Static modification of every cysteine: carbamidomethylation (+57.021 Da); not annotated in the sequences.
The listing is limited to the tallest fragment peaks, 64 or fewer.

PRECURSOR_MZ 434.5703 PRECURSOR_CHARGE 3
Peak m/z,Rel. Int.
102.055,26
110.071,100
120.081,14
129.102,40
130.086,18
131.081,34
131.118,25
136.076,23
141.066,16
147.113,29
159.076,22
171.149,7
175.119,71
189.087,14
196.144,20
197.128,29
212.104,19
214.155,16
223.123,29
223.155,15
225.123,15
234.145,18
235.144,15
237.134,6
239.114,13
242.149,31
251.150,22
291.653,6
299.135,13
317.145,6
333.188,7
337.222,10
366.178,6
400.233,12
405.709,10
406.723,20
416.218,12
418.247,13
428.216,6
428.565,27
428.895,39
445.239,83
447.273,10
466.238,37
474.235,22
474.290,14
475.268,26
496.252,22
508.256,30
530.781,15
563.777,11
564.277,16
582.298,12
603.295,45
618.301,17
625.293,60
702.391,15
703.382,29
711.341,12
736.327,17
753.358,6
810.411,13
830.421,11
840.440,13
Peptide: QLLHVEHPNSK (confidence 0.99)
Formula: C57H92N18O17 | Monoisotopic mass: 1300.6888 Da | Mass error: +0.2 ppm | Explained intensity: 53% | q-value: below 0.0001 | Measured neutral mass: 1300.689 Da
Assigned peaks: 147.113 is y1 | 234.145 is y2 | 445.239 is y4 | 223.123 is y4 2+ | 582.298 is y5 | 291.653 is y5 2+ | 711.341 is y6 | 810.411 is y7 | 405.709 is y7 2+ | 474.235 is y8 2+ | 530.781 is y9 2+ | 242.149 is b2 | 129.102 is y1-H2O | 130.086 is y1-NH3 | 428.216 is y4-NH3 | 225.123 is b2-NH3 | 337.222 is b3-H2O | 475.268 is b4-NH3 | 702.391 is b6-H2O | 703.382 is b6-NH3 | 840.440 is b7-NH3 | 214.155 is a2 | 428.565 is p-H2O 3+ | 428.895 is p-NH3 3+ | 212.104 is internal PN | 223.155 is internal LH-CO | 237.134 is internal HV | 251.150 is internal LH | 299.135 is internal PNS | 366.178 is internal HVE | 102.055 is imm E | 110.071 is imm H

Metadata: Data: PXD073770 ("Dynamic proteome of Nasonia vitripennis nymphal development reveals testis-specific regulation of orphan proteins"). Species: Nasonia vitripennis. The proteins had been digested by trypsin. Tandem mass spectra were obtained on Q Exactive HF.